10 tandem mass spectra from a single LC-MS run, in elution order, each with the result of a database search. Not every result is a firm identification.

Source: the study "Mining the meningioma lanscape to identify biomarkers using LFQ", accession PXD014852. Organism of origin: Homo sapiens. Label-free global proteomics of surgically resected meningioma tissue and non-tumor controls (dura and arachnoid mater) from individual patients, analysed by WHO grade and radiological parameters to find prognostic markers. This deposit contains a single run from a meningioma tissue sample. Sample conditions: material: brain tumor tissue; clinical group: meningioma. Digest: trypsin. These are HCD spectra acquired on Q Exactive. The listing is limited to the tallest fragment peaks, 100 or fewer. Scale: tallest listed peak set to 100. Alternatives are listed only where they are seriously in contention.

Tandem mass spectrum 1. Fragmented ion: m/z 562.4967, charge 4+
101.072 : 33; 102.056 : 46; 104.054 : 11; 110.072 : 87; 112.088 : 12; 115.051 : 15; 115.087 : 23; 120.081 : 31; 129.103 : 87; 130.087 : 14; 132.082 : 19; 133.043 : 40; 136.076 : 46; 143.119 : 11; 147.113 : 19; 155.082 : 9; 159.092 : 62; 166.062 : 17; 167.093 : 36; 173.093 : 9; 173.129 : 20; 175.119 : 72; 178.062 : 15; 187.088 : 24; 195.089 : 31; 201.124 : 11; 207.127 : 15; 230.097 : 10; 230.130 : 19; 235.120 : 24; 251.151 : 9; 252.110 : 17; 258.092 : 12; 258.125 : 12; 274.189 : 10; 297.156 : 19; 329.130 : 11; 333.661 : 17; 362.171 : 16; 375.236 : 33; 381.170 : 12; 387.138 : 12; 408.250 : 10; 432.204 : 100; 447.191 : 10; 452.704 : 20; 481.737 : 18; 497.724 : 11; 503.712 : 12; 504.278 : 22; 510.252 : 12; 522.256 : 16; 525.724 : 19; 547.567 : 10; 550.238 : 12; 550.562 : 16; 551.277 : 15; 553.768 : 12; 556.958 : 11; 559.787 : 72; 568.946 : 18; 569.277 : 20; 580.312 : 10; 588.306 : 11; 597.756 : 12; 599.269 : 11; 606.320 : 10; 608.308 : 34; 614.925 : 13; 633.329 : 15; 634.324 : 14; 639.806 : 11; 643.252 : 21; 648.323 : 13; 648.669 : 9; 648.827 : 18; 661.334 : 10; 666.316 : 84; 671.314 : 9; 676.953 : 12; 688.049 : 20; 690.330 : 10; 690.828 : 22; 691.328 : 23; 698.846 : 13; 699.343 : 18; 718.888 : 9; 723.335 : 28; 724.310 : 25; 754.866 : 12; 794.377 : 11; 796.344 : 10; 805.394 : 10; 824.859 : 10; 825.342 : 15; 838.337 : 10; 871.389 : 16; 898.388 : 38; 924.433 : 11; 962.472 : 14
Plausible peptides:
1) RAWGHPC[Carbamidomethyl]EMC[Carbamidomethyl]PAQPHPC[Carbamidomethyl]R: probable, 85%
Formula: C93H139N33O25S4; Precursor mass error: +3.3 ppm; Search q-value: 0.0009
Identified fragments: 101.072 [immonium Q]; 102.056 [immonium E]; 104.054 [immonium M]; 110.072 [immonium H]; 112.088 [immonium R-NH3]; 133.043 [immonium C(cam)]; 159.092 [immonium W]; 175.119 [y(1)]; 297.156 [internal PAQ]; 329.130 [internal C[Carbamidomethyl]PA]; 333.661 [y(5)^2]; 381.170 [internal WGH]; 387.138 [internal PC[Carbamidomethyl]E]; 432.204 [y(3)]; 481.737 [y(8)^2]; 497.724 [b(8)^2]; 580.312 [a(5)]; 608.308 [b(5)]; 643.252 [b(10)^2]; 666.316 [y(5)]; 794.377 [y(6)]; 962.472 [y(8)]

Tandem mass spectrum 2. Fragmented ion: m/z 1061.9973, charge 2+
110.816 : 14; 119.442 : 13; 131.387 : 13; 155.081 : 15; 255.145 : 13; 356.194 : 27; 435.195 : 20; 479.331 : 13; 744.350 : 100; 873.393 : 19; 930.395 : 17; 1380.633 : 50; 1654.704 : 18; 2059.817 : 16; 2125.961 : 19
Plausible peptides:
1) GPSRASSVTTFTGEPNTC[Carbamidomethyl]PR as its M+1 isotope: probable, 90%
Formula: C87H140N28O32S; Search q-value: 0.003
Identified fragments: 155.081 [b(2)]; 255.145 [y(2)-NH3]; 744.350 [y(6)]; 873.393 [y(7)]; 1380.633 [y(12)]

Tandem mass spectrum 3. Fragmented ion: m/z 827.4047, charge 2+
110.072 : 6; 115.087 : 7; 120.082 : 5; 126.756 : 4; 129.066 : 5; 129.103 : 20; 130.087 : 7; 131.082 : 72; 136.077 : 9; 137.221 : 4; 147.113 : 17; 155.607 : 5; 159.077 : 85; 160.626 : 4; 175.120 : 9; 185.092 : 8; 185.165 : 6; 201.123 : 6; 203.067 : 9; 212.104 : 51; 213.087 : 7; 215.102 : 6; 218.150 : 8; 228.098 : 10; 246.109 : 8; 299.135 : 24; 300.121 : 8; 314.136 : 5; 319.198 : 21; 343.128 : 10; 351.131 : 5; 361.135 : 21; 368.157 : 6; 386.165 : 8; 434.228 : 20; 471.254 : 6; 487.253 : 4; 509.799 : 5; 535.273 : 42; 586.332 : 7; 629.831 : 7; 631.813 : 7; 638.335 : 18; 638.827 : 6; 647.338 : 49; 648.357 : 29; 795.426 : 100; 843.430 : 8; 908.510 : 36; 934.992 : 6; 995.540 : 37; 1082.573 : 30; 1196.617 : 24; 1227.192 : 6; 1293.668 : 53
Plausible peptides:
1) SASDPNSSIFLTDTAK: secure, 99%
Formula: C70H112N18O28; Precursor mass error: +3.3 ppm; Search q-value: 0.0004
Identified fragments: 120.082 [immonium F]; 129.103 [y(1)-H2O]; 130.087 [y(1)-NH3]; 131.082 [a(2)]; 147.113 [y(1)]; 159.077 [b(2)]; 185.092 [internal DP-CO]; 201.123 [y(2)-NH3]; 203.067 [internal SD]; 212.104 [internal PN]; 213.087 [internal DP]; 218.150 [y(2)]; 228.098 [b(3)-H2O]; 246.109 [b(3)]; 299.135 [internal PNS]; 300.121 [internal SDP]; 319.198 [y(3)]; 343.128 [b(4)-H2O]; 361.135 [b(4)]; 386.165 [internal PNSS]; 434.228 [y(4)]; 535.273 [y(5)]; 638.335 [y(12)-H2O^2]; 638.827 [y(12)-NH3^2]; 647.338 [y(12)^2]; 648.357 [y(6)]; 795.426 [y(7)]; 908.510 [y(8)]; 995.540 [y(9)]; 1082.573 [y(10)]; 1196.617 [y(11)]; 1293.668 [y(12)]

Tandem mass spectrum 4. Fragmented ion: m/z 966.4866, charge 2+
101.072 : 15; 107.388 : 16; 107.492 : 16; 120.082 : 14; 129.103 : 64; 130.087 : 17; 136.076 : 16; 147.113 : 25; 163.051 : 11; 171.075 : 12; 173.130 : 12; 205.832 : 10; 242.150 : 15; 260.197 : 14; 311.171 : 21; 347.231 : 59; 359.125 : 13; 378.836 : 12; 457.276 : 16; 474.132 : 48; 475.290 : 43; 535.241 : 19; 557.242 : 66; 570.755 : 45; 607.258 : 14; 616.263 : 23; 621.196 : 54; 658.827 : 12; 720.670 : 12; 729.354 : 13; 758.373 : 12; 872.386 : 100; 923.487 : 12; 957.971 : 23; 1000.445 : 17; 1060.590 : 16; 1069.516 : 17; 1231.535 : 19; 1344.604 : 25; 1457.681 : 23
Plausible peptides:
1) [Carbamidomethyl]-GNRGDSIDQC[Carbamidomethyl]ALIQSIK: uncertain, 45%
2) GNRGD[Carbamidomethyl]SIDQC[Carbamidomethyl]ALIQSIK: outside chance, 10%
Same sequence; the site is what is uncertain.
Identified fragments under the best match: 101.072 [immonium Q]; 129.103 [y(1)-H2O]; 130.087 [y(1)-NH3]; 147.113 [y(1)]; 242.150 [internal IQ]; 260.197 [y(2)]; 347.231 [y(3)]; 457.276 [y(4)-H2O]; 475.290 [y(4)]; 557.242 [b(5)]; 607.258 [b(11)-H2O^2]; 616.263 [b(11)^2]; 729.354 [b(13)^2]; 872.386 [b(8)]; 957.971 [precursor-NH3^2]; 1000.445 [b(9)]; 1060.590 [y(9)]; 1231.535 [b(11)]; 1344.604 [b(12)]; 1457.681 [b(13)]

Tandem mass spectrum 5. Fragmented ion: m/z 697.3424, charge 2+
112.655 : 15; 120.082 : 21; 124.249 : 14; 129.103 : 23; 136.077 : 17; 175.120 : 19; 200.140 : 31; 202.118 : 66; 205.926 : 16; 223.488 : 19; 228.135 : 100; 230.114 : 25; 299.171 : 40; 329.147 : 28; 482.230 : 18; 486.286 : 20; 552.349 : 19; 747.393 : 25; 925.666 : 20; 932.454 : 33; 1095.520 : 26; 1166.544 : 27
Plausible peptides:
1) NLAYSSIYGSYR: probable, 90%
Formula: C63H92N16O20; Precursor mass error: +2.1 ppm; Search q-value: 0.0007
Identified fragments: 136.077 [immonium Y]; 175.120 [y(1)]; 200.140 [a(2)]; 228.135 [b(2)]; 299.171 [b(3)]; 482.230 [y(4)]; 932.454 [y(8)]; 1095.520 [y(9)]; 1166.544 [y(10)]

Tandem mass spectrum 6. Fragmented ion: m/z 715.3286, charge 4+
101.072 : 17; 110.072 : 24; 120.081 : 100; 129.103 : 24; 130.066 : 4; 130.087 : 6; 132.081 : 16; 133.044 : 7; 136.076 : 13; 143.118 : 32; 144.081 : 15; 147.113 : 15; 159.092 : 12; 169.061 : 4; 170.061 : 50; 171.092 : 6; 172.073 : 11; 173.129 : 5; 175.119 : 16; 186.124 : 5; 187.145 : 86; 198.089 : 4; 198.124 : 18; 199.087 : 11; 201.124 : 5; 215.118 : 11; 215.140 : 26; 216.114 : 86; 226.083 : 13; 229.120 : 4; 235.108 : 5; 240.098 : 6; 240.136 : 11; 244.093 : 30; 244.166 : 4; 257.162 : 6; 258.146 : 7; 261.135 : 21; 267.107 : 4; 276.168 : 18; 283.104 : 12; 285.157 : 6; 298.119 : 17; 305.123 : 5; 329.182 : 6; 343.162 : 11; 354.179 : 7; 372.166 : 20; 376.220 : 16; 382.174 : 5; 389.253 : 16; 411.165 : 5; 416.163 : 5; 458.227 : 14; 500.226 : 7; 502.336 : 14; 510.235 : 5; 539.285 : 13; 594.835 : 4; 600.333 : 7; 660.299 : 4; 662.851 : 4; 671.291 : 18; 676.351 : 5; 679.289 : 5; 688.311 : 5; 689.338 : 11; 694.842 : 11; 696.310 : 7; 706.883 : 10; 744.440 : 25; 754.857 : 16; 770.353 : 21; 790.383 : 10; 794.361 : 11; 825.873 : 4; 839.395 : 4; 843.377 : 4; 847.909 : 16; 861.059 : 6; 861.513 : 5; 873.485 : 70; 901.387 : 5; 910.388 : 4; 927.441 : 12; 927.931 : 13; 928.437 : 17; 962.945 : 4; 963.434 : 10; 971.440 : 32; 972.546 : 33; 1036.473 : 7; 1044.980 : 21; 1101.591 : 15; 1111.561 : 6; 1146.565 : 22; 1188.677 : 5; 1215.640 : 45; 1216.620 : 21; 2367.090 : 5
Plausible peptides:
1) [Carbamidomethyl]-WQQGNVFSC[Carbamidomethyl]SVMHEALHNHYTQK: favoured, 70%
Identified fragments: 101.072 [immonium Q]; 110.072 [immonium H]; 120.081 [immonium F]; 129.103 [y(1)-H2O]; 130.087 [y(1)-NH3]; 133.044 [immonium C(cam)]; 136.076 [immonium Y]; 147.113 [y(1)]; 159.092 [immonium W]; 216.114 [a(1)]; 257.162 [y(2)-H2O]; 258.146 [y(2)-NH3]; 261.135 [y(4)-H2O^2]; 372.166 [b(2)]; 376.220 [y(3)]; 500.226 [b(3)]; 539.285 [y(4)]; 671.291 [b(5)]; 676.351 [y(5)]; 689.338 [y(11)^2]; 754.857 [y(12)^2]; 770.353 [b(6)]; 790.383 [y(6)]; 839.395 [y(14)-NH3^2]; 847.909 [y(14)^2]; 901.387 [b(15)-NH3^2]; 927.441 [y(7)]; 927.931 [y(15)^2]; 928.437 [y(15)^2 iso1]; 971.440 [y(16)^2]; 1036.473 [y(17)-NH3^2]; 1044.980 [y(17)^2]; 1111.561 [y(9)]

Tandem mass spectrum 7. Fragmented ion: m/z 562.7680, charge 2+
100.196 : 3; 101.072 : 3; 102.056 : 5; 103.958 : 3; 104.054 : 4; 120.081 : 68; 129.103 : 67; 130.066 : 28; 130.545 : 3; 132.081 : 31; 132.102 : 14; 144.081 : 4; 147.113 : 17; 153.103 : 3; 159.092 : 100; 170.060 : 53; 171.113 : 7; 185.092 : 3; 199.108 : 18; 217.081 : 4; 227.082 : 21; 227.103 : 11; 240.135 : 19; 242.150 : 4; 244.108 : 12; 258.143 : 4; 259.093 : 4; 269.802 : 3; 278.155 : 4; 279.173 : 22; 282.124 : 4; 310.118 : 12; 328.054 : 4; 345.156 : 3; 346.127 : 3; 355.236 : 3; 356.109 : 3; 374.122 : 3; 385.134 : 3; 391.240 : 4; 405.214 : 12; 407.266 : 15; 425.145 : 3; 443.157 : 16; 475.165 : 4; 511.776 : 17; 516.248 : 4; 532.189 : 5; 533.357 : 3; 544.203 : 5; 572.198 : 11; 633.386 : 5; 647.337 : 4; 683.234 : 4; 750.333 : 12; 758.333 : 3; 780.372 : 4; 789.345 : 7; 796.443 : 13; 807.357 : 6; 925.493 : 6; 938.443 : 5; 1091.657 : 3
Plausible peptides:
1) WGTDEEKFI: probable, 85%
Formula: C52H73N11O17; Precursor mass error: +2.5 ppm; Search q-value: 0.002
Identified fragments: 102.056 [immonium E]; 120.081 [immonium F]; 132.102 [y(1)]; 159.092 [immonium W]; 244.108 [b(2)]; 279.173 [y(2)]; 345.156 [b(3)]; 346.127 [internal TDE]; 356.109 [internal DEE-H2O]; 374.122 [internal DEE]; 405.214 [internal EKF]; 407.266 [y(3)]; 475.165 [internal TDEE]; 647.337 [y(5)-H2O]; 780.372 [y(6)]; 938.443 [y(8)]

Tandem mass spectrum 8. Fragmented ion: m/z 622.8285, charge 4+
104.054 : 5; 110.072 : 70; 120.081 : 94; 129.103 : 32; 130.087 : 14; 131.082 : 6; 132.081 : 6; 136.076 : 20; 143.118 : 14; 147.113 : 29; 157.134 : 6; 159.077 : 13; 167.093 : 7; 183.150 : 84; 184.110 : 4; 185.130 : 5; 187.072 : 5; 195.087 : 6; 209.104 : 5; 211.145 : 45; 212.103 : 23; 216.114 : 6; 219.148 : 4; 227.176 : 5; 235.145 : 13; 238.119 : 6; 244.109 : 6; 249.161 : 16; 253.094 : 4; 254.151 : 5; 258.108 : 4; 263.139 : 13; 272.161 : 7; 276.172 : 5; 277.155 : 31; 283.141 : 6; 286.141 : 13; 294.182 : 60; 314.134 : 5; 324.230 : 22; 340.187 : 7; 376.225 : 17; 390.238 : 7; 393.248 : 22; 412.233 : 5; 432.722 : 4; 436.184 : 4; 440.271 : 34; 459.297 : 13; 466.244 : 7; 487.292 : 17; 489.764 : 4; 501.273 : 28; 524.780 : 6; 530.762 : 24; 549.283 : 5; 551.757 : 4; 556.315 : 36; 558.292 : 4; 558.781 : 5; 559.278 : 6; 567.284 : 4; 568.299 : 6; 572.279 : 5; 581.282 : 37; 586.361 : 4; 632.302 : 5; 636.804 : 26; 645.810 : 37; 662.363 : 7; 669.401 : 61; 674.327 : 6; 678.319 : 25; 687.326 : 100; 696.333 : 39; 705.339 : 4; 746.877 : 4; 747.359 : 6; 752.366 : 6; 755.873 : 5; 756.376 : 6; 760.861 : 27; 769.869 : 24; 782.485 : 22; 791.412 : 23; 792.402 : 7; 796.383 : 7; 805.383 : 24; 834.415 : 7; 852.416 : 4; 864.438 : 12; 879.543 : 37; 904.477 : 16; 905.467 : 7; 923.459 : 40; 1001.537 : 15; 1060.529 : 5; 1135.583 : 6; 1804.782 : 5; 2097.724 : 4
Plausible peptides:
1) TGLGHDASIAHTETFAPILYVFK: secure, 99%
Formula: C116H174N28O33; Precursor mass error: +2.0 ppm; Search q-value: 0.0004
Identified fragments: 110.072 [immonium H]; 120.081 [immonium F]; 129.103 [y(1)-H2O]; 130.087 [y(1)-NH3]; 131.082 [a(2)]; 136.076 [immonium Y]; 147.113 [y(1)]; 157.134 [internal IA-CO]; 159.077 [b(2)]; 167.093 [internal GH-CO]; 183.150 [internal PI-CO]; 185.130 [internal IA]; 187.072 [internal DA]; 195.087 [internal GH]; 209.104 [internal AH]; 211.145 [internal PI]; 227.176 [internal IL]; 235.145 [internal YV-CO]; 253.094 [internal HD]; 254.151 [b(3)-H2O]; 263.139 [internal YV]; 272.161 [b(3)]; 276.172 [y(2)-H2O]; 277.155 [y(2)-NH3]; 294.182 [y(2)]; 324.230 [internal PIL]; 376.225 [y(3)-NH3]; 390.238 [internal ILY]; 393.248 [y(3)]; 440.271 [y(7)^2]; 466.244 [b(5)]; 487.292 [internal PILY]; 530.762 [b(11)^2]; 556.315 [y(4)]; 572.279 [b(12)-H2O^2]; 581.282 [b(12)^2]; 586.361 [internal PILYV]; 636.804 [b(13)-H2O^2]; 645.810 [b(13)^2]; 669.401 [y(5)]; 687.326 [b(14)-H2O^2]; 696.333 [b(14)^2]; 760.861 [b(15)-H2O^2]; 769.869 [b(15)^2]; 782.485 [y(6)]; 796.383 [b(16)-H2O^2]; 805.383 [b(16)^2]; 834.415 [b(9)-H2O]; 852.416 [b(9)]; 879.543 [y(7)]; 923.459 [b(10)]; 1060.529 [b(11)]

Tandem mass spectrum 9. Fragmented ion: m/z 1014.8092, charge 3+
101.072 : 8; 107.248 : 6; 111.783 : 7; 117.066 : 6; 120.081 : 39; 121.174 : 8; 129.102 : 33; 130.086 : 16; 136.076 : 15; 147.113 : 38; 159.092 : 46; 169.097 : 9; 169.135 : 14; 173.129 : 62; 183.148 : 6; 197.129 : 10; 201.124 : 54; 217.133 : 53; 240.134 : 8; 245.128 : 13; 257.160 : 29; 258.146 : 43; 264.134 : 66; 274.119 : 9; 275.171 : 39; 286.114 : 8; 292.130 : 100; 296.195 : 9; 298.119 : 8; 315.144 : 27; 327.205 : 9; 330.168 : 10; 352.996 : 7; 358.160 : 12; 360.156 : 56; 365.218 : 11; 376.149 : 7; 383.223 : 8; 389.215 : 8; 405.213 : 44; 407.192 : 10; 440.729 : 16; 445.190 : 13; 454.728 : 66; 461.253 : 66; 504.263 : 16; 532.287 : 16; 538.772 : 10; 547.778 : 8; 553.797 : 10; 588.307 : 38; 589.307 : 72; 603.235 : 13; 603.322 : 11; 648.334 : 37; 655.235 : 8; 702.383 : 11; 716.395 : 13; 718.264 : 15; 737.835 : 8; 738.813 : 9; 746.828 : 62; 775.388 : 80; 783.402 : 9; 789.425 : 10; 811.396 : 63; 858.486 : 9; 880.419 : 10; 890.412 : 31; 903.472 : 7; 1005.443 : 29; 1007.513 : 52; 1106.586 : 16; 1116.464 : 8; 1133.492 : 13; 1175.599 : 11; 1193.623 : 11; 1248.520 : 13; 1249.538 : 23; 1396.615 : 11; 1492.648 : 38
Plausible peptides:
1) [Carbamidomethyl]-SFIKDYPVVSIEDPFDQDDWGAWQK: favoured, 75%
Identified fragments: 101.072 [immonium Q]; 117.066 [a(1)]; 120.081 [immonium F]; 129.102 [y(1)-H2O]; 130.086 [y(1)-NH3]; 136.076 [immonium Y]; 147.113 [y(1)]; 159.092 [immonium W]; 169.135 [internal PV-CO]; 173.129 [internal SI-CO]; 197.129 [internal PV]; 201.124 [internal SI]; 217.133 [internal PF-CO]; 245.128 [internal PF]; 257.160 [y(2)-H2O]; 258.146 [y(2)-NH3]; 264.134 [a(2)]; 274.119 [b(2)-H2O]; 275.171 [y(2)]; 292.130 [b(2)]; 296.195 [internal PVV]; 315.144 [internal WQ]; 330.168 [internal SIE]; 358.160 [internal IED]; 360.156 [internal DPF]; 376.149 [internal DYP]; 405.213 [b(3)]; 407.192 [internal KDY]; 445.190 [internal SIED]; 454.728 [b(7)^2]; 461.253 [y(3)]; 504.263 [b(8)^2]; 532.287 [y(4)]; 553.797 [b(9)^2]; 588.307 [b(10)-H2O^2]; 589.307 [y(5)]; 648.334 [b(5)]; 718.264 [internal PFDQDD]; 746.828 [y(12)^2]; 775.388 [y(6)]; 783.402 [a(6)]; 811.396 [b(6)]; 890.412 [y(7)]; 1005.443 [y(8)]; 1007.513 [b(8)]; 1106.586 [b(9)]; 1116.464 [y(9)-NH3]; 1133.492 [y(9)]; 1175.599 [b(10)-H2O]; 1193.623 [b(10)]; 1248.520 [y(10)]; 1492.648 [y(12)]

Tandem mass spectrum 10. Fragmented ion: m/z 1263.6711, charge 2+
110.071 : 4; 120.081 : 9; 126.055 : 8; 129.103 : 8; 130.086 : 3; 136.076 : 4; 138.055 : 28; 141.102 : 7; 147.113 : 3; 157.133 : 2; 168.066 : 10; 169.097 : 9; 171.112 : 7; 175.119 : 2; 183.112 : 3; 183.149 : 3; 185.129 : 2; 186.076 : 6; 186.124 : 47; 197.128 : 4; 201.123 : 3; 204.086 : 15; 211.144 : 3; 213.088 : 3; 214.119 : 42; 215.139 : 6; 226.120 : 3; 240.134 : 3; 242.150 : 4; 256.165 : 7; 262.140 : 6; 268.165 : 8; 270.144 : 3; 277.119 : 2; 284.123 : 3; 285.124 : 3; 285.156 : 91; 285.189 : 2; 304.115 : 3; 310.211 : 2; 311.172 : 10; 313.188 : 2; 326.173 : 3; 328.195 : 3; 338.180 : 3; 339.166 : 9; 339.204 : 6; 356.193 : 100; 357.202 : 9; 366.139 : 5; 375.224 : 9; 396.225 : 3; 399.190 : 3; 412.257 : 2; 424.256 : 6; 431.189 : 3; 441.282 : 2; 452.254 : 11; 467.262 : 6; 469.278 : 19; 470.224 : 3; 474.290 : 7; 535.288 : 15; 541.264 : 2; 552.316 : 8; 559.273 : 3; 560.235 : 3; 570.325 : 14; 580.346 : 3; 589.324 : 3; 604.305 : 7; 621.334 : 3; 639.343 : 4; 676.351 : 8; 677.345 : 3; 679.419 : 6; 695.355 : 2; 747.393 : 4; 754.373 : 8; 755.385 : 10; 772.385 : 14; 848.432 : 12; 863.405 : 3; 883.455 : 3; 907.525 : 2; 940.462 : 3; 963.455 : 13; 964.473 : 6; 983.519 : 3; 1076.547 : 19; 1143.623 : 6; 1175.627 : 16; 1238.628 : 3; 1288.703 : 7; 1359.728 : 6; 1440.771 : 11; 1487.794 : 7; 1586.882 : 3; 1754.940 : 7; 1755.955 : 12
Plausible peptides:
1) [Carbamidomethyl]-GVAALTSDPAVQAIVLDTASDVLDK: favoured, 75%
Identified fragments: 129.103 [y(1)-H2O]; 130.086 [y(1)-NH3]; 141.102 [internal PA-CO]; 147.113 [y(1)]; 157.133 [internal AL-CO]; 169.097 [internal PA]; 171.112 [internal VA]; 185.129 [internal AL]; 186.124 [a(2)]; 197.128 [internal LT-H2O]; 213.088 [internal DP]; 214.119 [b(2)]; 215.139 [internal LT]; 242.150 [internal VAA]; 256.165 [internal AAL]; 262.140 [y(2)]; 268.165 [internal PAV]; 284.123 [internal DPA]; 285.156 [b(3)]; 304.115 [internal TSD]; 313.188 [internal QAI]; 328.195 [a(4)]; 338.180 [b(4)-H2O]; 356.193 [b(4)]; 375.224 [y(3)]; 396.225 [internal PAVQ]; 412.257 [internal VQAI]; 441.282 [a(5)]; 467.262 [internal PAVQA]; 469.278 [b(5)]; 474.290 [y(4)]; 552.316 [b(6)-H2O]; 570.325 [b(6)]; 580.346 [internal PAVQAI]; 589.324 [y(5)]; 639.343 [b(7)-H2O]; 676.351 [y(6)]; 747.393 [y(7)]; 754.373 [b(8)-H2O]; 772.385 [b(8)]; 848.432 [y(8)]; 940.462 [b(10)]; 963.455 [y(9)]; 1076.547 [y(10)]; 1175.627 [y(11)]; 1238.628 [b(13)]; 1288.703 [y(12)]; 1359.728 [y(13)]; 1487.794 [y(14)]; 1586.882 [y(15)]; 1754.940 [y(17)]; 1755.955 [y(17) iso1]